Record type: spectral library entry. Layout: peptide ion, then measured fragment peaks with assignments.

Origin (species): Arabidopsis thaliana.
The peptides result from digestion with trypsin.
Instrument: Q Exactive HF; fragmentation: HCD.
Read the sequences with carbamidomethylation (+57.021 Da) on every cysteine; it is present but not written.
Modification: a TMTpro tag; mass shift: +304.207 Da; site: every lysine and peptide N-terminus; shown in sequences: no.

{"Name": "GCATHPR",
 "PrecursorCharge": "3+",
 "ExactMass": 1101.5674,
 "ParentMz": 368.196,
 "peakList": [[101.072, 265], [110.060, 211], [110.072, 9530, "Imm-H"], [112.087, 1300, "Imm-R-NH3"], [113.071, 219], [114.103, 370], [115.087, 699], [116.017, 2654], [116.056, 199], [116.071, 718], [118.062, 280], [120.069, 521], [138.066, 204], [140.082, 504], [157.109, 320, "y1-H2O"], [158.093, 1715, "y1-NH3"], [167.093, 539], [173.093, 220, "internal AT"], [175.119, 9999, "y1"], [178.061, 267], [181.622, 231], [185.104, 238], [193.109, 238], [194.648, 207], [195.088, 1462], [205.119, 804, "y3^2"], [209.103, 382], [212.139, 385], [216.133, 200], [220.693, 207], [221.103, 201, "internal TH-H2O"], [230.150, 191], [230.170, 796], [235.119, 614, "internal HP"], [239.114, 723, "internal TH"], [244.680, 191], [254.161, 376, "y2-H2O"], [255.145, 1997, "y2-NH3"], [255.643, 209, "y4^2"], [262.130, 401], [272.172, 8036, "y2"], [274.130, 194], [280.140, 536], [304.214, 1137], [305.214, 1728, "tag ion"], [310.151, 273, "internal ATH"], [315.207, 224], [326.146, 283], [331.188, 302], [334.163, 340], [334.241, 247, "a1"], [337.220, 215], [345.733, 4191], [352.174, 468], [362.194, 212, "parent-H2O^3"], [362.236, 2895, "b1"], [373.209, 430], [376.252, 572], [379.263, 3071], [388.288, 556], [392.204, 308, "y3-NH3"], [392.246, 242], [409.230, 2376, "y3"], [431.258, 1878], [433.273, 263], [442.272, 215], [450.297, 235], [451.319, 317], [492.267, 217, "y4-H2O"], [494.272, 1142, "a2"], [502.294, 258], [506.281, 223], [510.279, 2619, "y4"], [516.346, 401], [518.316, 240], [521.264, 250], [522.267, 3398, "b2"], [523.213, 238], [530.326, 493], [531.327, 514], [533.333, 1181], [534.335, 1332], [535.340, 1396], [558.284, 213], [561.292, 218], [561.332, 234], [563.300, 653, "y5-H2O"], [565.309, 875, "a3"], [575.308, 625], [578.317, 1101], [579.321, 1272], [580.325, 1732], [581.321, 2290, "y5"], [593.304, 1609, "b3"], [650.328, 279], [666.358, 424, "a4"], [676.343, 598, "b4-H2O"], [694.351, 570, "b4"], [741.346, 826, "y6"], [798.368, 798]]}
Match probability: 99%

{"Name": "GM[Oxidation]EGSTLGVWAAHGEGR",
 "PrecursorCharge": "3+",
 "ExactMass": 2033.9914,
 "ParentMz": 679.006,
 "peakList": [[102.055, 1108, "Imm-E"], [110.072, 3954, "Imm-H"], [112.087, 513, "Imm-R-NH3"], [120.081, 377], [125.071, 479], [136.076, 957], [143.082, 463, "internal AA"], [153.066, 1397], [158.092, 449, "y1-NH3"], [159.092, 5817, "Imm-W"], [171.077, 1242], [171.113, 348, "internal LG"], [173.150, 346], [175.119, 1663, "y1"], [181.109, 351, "internal AH-CO"], [187.144, 673, "internal TL-CO"], [195.088, 543, "internal HG"], [209.104, 830, "internal AH"], [209.143, 402], [215.139, 402, "internal TL"], [219.450, 395], [230.129, 388, "internal WA-CO"], [230.170, 3686], [232.141, 2760, "y2"], [232.177, 781], [255.140, 886], [258.124, 614, "internal WA"], [272.159, 404, "internal TLG"], [278.135, 1711, "y5^2"], [280.140, 388, "internal AAH"], [287.661, 780], [305.214, 2448, "tag ion"], [313.654, 702, "y6^2"], [316.172, 832], [319.661, 2583], [324.130, 379, "internal HGE"], [348.172, 2285], [362.236, 1643, "b1"], [376.286, 1154], [382.682, 725], [388.288, 726], [404.283, 2401], [405.286, 2508], [418.204, 3748, "y4"], [418.299, 386], [419.255, 419], [424.200, 651], [433.206, 1107, "y8-H2O^2"], [433.700, 1121, "y8-NH3^2"], [442.212, 991, "y8^2"], [445.273, 564, "b2-CH4SO"], [451.320, 2105], [466.746, 436], [475.320, 1228], [476.324, 1248], [479.779, 384], [495.230, 655], [508.342, 631], [509.273, 1995, "b2"], [538.238, 691, "y5-NH3"], [555.264, 3377, "y5"], [556.314, 406], [562.354, 458], [563.355, 1221], [574.316, 819, "b3-CH4SO"], [588.405, 702], [606.398, 990], [609.273, 424, "y6-NH3"], [626.300, 4789, "y6"], [631.337, 1039, "b4-CH4SO"], [638.312, 1034, "b3"], [659.443, 521], [660.366, 570], [695.336, 3615, "b4"], [697.337, 6130, "y7"], [700.358, 613], [718.369, 920, "b5-CH4SO"], [764.355, 833, "b5-H2O"], [782.366, 1292, "b5"], [791.422, 497], [801.405, 854], [819.416, 1500, "b6-CH4SO"], [839.388, 391], [855.418, 344, "a6"], [865.403, 2430, "b6-H2O"], [883.416, 9999, "b6"], [932.502, 488, "b7-CH4SO"], [982.485, 1205, "y9"], [989.522, 1793, "b8-CH4SO"], [996.497, 598, "b7"], [1022.482, 396, "y10-NH3"], [1039.506, 5178, "y10"], [1053.520, 2020, "b8"], [1088.590, 814, "b9-CH4SO"], [1152.590, 1726, "b9"], [1198.644, 357], [1199.635, 456], [1200.636, 809], [1203.680, 413], [1253.633, 355, "y12"]]}
Match probability: 99%

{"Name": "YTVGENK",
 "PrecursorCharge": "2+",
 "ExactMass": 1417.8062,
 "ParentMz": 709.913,
 "peakList": [[110.072, 563], [140.408, 420], [154.050, 1032], [155.082, 413], [171.076, 488], [173.150, 1498], [175.119, 2057], [187.071, 565], [191.085, 487], [204.098, 614], [218.048, 456], [219.080, 960], [219.539, 679], [230.170, 9546], [232.178, 1172], [235.075, 1699], [248.194, 855], [296.203, 411], [300.675, 965], [304.212, 513], [305.214, 7319, "tag ion"], [306.110, 585], [323.225, 449], [362.235, 488], [363.715, 676], [368.708, 653], [377.712, 6518], [388.288, 2580], [392.246, 1140], [396.197, 463], [405.277, 723], [411.248, 578], [414.279, 1079], [418.298, 961], [420.257, 6609], [431.236, 3920], [434.254, 4262], [440.283, 3276, "a1"], [442.273, 2885], [451.320, 4521, "y1"], [468.278, 6892, "b1"], [490.797, 1545], [522.263, 507], [525.306, 3324], [534.313, 654], [541.330, 672, "a2"], [543.322, 1273], [548.373, 464], [551.316, 901, "b2-H2O"], [565.364, 3522, "y2"], [566.823, 416], [569.326, 5261, "b2"], [595.304, 518], [596.308, 755], [600.343, 2053], [639.875, 542], [640.399, 1405, "a3"], [643.313, 483], [650.384, 1016, "b3-H2O"], [661.380, 456], [668.394, 3477, "b3"], [676.395, 432, "y3-H2O"], [680.334, 776], [692.365, 456], [693.351, 1346], [694.410, 1092, "y3"], [722.373, 407], [723.343, 1515], [725.416, 1576, "b4"], [740.369, 3962], [751.427, 6000, "y4"], [754.416, 1488], [795.426, 415], [796.425, 894], [826.463, 894, "a5"], [839.506, 1476], [850.495, 2498, "y5"], [853.461, 521], [854.457, 2319, "b5"], [867.502, 1598], [910.473, 1117], [951.543, 3200, "y6"], [968.503, 1614, "b6"], [969.488, 820], [980.593, 604], [986.516, 1238], [988.050, 457], [1034.546, 583], [1114.609, 969], [1171.654, 455], [1189.647, 1497], [1190.677, 404], [1244.684, 642], [1245.681, 1424], [1246.677, 1525], [1259.676, 722], [1260.695, 735], [1261.691, 1830], [1262.693, 5278], [1263.696, 9999]]}
Match probability: 99%

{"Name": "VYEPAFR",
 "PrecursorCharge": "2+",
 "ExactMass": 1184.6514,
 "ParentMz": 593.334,
 "peakList": [[102.055, 362, "Imm-E"], [112.087, 596, "Imm-R-NH3"], [113.071, 110], [114.391, 176], [114.503, 280], [114.614, 226], [115.087, 562], [116.071, 633], [120.081, 2749, "Imm-F"], [122.566, 155], [136.076, 774, "Imm-Y"], [141.102, 613, "internal PA-CO"], [147.125, 113], [157.109, 194, "y1-H2O"], [158.093, 1429, "y1-NH3"], [169.097, 1711, "internal PA"], [173.150, 127], [175.119, 5302, "y1"], [190.098, 871], [191.118, 286, "internal AF-CO"], [217.133, 122], [219.113, 315, "internal AF"], [219.292, 253], [222.169, 167], [230.171, 611], [232.177, 165], [235.144, 113], [248.164, 119], [250.165, 230], [252.135, 189], [262.155, 654], [263.139, 161], [265.118, 130, "internal YE-CO"], [276.155, 131], [288.170, 127], [293.113, 615, "internal YE"], [298.139, 141, "internal EPA"], [305.161, 2272, "y2-NH3"], [305.214, 846, "tag ion"], [316.165, 887, "internal PAF"], [322.188, 620, "y2"], [333.192, 532], [334.177, 161], [358.186, 167], [360.197, 149], [361.196, 131], [376.198, 626, "y3-NH3"], [376.288, 1075, "a1"], [382.224, 133], [384.232, 170], [385.232, 184], [390.164, 179, "internal YEP"], [393.224, 211, "y3"], [399.202, 279], [403.207, 128], [404.283, 2475, "b1"], [427.196, 151], [430.245, 867], [448.252, 191], [456.223, 259], [461.202, 184, "internal YEPA"], [472.265, 177, "y4-H2O"], [473.251, 3820, "y4-NH3"], [490.278, 9999, "y4"], [490.316, 138], [490.339, 167], [512.269, 129], [513.272, 187], [514.278, 224], [539.349, 173, "a2"], [541.270, 184], [567.346, 1637, "b2"], [601.305, 150, "y5-H2O"], [602.291, 232, "y5-NH3"], [619.322, 314, "y5"], [668.394, 662, "a3"], [695.384, 131], [696.389, 3613, "b3"], [765.359, 209, "y6-NH3"], [782.384, 899, "y6"], [793.443, 294, "b4"], [836.482, 244, "a5"], [864.479, 784, "b5"], [881.451, 246], [938.475, 354], [956.497, 552], [1008.499, 385], [1010.506, 407], [1011.510, 673], [1012.513, 752], [1013.517, 1258], [1025.526, 1467], [1026.525, 2168], [1028.533, 3127], [1029.536, 4345], [1030.540, 6420], [1055.538, 187], [1056.526, 271], [1057.530, 277], [1058.536, 319]]}
Match probability: 99%

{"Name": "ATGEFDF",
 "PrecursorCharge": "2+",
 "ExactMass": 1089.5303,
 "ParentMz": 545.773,
 "peakList": [[100.893, 228], [102.055, 875, "Imm-E"], [103.055, 368], [114.187, 288], [119.805, 225], [120.076, 277], [120.081, 9999, "Imm-F"], [120.085, 156], [120.086, 314], [124.823, 235], [137.802, 305], [143.118, 326], [147.310, 227], [159.933, 298], [166.086, 2319, "y1"], [171.113, 243], [175.119, 457], [176.719, 249], [187.071, 702, "internal GE"], [200.070, 339], [219.321, 1599], [221.093, 300], [230.148, 243], [230.171, 280], [231.113, 384], [235.108, 794], [240.507, 251], [246.077, 333], [250.863, 245], [263.103, 864, "y2-H2O"], [263.540, 237], [281.113, 870, "y2"], [289.937, 261], [293.344, 269], [300.156, 334], [301.774, 788], [305.213, 834, "tag ion"], [307.276, 262], [326.597, 278], [356.206, 727], [376.250, 1439, "b1"], [418.296, 364], [461.302, 616], [477.298, 786, "b2"], [526.584, 269], [534.320, 1411, "b3"], [635.368, 1127, "a4"], [663.364, 3381, "b4"], [721.938, 315], [748.732, 296], [766.446, 294], [810.442, 289], [925.469, 309], [1040.539, 318]]}
Match probability: 99%